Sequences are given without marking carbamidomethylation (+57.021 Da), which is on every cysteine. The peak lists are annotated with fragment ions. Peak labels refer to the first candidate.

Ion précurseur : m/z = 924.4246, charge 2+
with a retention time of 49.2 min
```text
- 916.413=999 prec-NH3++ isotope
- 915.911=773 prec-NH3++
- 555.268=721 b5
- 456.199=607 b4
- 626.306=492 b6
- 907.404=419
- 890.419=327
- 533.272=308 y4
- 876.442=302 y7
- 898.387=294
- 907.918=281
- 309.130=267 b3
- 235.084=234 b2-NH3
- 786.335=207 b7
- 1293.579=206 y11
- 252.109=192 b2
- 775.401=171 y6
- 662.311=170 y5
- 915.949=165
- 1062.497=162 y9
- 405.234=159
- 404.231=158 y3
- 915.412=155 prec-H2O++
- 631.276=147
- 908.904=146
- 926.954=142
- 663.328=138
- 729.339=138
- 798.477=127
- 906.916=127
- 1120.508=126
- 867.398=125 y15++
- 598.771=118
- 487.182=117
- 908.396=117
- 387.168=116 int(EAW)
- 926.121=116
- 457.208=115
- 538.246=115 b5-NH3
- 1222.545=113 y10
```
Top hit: NHGFVACGETIEEAWK, probability 99%
Elemental formula: C81H118N22O26S
Calculated monoisotopic mass: 1846.8308 Da
Precursor error: +2.1 ppm
Order taken from the database: G8-E9, A14-K16

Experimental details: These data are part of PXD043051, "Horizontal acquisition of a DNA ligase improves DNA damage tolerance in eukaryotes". Material from Adineta vaga was analysed. Experimental condition: material: whole animal soluble protein extract. The protein sample was treated with trypsin for digestion. Recorded on timsTOF Pro.